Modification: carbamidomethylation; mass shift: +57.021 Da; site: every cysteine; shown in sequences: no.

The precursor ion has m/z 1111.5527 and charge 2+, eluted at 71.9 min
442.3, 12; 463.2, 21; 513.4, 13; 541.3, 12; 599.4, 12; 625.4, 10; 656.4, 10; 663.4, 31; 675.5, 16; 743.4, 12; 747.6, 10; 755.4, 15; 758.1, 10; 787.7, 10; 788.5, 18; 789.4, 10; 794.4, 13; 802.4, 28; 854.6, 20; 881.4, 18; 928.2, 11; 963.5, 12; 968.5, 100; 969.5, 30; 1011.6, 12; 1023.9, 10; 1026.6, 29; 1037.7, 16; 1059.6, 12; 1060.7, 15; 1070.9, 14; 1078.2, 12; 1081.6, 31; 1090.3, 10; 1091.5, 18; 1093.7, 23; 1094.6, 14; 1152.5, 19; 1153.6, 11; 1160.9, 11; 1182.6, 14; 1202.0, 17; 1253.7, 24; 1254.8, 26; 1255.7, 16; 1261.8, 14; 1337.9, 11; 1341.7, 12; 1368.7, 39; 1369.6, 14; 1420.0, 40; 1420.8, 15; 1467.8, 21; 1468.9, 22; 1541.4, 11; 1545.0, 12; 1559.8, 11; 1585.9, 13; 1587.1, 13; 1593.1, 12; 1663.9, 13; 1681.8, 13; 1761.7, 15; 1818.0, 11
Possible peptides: no peptide assigned
Neutral mass: 2221.091 Da

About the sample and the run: The sample material stems from Cutibacterium granulosum DSM 20700. Digest: trypsin. Spectra from Orbitrap Fusion Lumos, fragmentation method CID. Fragment m/z values are accurate only to about 0.5.